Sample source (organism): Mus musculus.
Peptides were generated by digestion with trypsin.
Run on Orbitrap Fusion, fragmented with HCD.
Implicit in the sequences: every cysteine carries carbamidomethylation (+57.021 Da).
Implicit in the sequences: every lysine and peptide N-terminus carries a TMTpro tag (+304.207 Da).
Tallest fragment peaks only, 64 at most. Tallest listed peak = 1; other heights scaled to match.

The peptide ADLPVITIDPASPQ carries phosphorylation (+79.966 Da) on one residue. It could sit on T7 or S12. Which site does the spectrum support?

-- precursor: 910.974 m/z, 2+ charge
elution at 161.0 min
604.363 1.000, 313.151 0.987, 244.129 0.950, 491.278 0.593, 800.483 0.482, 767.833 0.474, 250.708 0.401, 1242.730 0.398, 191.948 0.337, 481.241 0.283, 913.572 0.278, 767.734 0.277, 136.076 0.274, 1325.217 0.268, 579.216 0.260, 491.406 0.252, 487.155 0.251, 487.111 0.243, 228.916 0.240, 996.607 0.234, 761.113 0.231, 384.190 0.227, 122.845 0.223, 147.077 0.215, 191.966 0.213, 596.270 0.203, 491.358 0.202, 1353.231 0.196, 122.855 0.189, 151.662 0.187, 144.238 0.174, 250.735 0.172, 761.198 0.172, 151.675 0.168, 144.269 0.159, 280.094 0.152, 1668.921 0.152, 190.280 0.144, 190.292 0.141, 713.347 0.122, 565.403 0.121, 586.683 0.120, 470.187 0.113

The modification sits at S12, so the peptide is ADLPVITIDPAS[Phospho]PQ. For y5 at 579.216 and b9 at 1242.730, S12 gives a match and placement on T7 gives none.

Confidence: 0.99
Marked peaks:
147.077	y1
244.129	y2
313.151	y3-H3PO4
384.190	y4-H3PO4
481.241	y5-H3PO4
491.278	b2
579.216	y5
596.270	y6-H3PO4
604.363	b3
800.483	b5
913.572	b6
996.607	b7-H2O
1242.730	b9